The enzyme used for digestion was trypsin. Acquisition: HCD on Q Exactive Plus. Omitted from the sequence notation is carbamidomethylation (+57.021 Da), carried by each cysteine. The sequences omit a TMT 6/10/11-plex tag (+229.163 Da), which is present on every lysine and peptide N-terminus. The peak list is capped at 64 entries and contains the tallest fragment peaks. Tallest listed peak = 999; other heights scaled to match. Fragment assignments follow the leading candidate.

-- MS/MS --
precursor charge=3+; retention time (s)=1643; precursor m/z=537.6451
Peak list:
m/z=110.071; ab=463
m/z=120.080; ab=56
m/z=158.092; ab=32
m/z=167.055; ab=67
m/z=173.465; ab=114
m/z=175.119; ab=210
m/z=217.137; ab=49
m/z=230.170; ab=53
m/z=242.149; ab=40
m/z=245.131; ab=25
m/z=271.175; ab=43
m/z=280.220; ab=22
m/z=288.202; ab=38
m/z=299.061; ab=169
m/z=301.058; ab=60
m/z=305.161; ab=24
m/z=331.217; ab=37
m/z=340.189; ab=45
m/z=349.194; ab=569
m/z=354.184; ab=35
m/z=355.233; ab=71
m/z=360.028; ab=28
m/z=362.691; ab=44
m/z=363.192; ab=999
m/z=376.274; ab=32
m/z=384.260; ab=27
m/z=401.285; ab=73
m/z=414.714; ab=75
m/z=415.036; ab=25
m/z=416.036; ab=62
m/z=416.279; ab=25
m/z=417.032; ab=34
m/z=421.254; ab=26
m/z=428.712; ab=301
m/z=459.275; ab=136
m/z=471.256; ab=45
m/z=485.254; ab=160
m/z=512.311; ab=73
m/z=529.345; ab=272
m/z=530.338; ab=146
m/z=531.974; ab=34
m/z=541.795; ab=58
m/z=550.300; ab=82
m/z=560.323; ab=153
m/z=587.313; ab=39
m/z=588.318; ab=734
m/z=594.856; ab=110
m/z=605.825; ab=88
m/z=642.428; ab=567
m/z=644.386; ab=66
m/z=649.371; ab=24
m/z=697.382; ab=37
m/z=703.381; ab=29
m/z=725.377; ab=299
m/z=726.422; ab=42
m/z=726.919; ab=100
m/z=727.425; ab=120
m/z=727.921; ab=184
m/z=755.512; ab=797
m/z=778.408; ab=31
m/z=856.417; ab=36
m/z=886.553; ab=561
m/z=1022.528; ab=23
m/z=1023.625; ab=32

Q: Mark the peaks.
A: 175.119: y1 +R, 288.202: y2 +L, 401.285: y3 +L, 529.345: y4 +Q, 642.428: y5 +L, 755.512: y6 +L, 886.553: y7 +M, 512.311: y8^2+ +H, 331.217: b1 +T, 459.275: b2 +Q, 588.318: b3 +E, 725.377: b4 +H, 363.192: b4^2+, 856.417: b5 +M, 428.712: b5^2+, 485.254: b6^2+ +L, 541.795: b7^2+ +L, 605.825: b8^2+ +Q, 158.092: y1-17, 271.175: y2-17, 384.260: y3-17, 354.184: b4-18^2+, 560.323: a3, 697.382: a4, 531.974: prec-17^3+, 217.137: int. ML-28, 242.149: int. LQ, 245.131: int. ML, 355.233: int. LLQ, 110.071: Imm-H, 230.170: tag ion

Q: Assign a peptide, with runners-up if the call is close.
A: TQEHMLLQLLR
Est. probability: 99%
Apparently also in the isolation window: KMILDEVFR/3 at m/z 536.99, with 421.254: y3, 550.300: y4, 778.408: y6, 1022.528: y8